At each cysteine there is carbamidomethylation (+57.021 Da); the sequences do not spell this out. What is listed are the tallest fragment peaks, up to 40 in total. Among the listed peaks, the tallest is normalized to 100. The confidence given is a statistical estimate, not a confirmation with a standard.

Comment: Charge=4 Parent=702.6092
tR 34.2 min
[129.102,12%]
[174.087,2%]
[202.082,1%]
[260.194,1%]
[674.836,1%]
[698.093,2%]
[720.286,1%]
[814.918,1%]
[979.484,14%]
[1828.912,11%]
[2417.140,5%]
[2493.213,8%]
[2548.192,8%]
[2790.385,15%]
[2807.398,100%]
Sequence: NSLEEAKKKKEDALEDTRDSEMKL
Match probability: 0.60
Runners-up: none found
Peak labels: {"174.087": "a2", "202.082": "b2", "260.194": "y2", "698.093": "prec-H2O 4+", "979.484": "y8", "1828.912": "b16", "2417.140": "b21", "2493.213": "y21", "2548.192": "b22", "2807.398": "prec"}

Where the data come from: Taxonomy: Mus musculus. Protease digestion: not performed. Acquired on Q Exactive.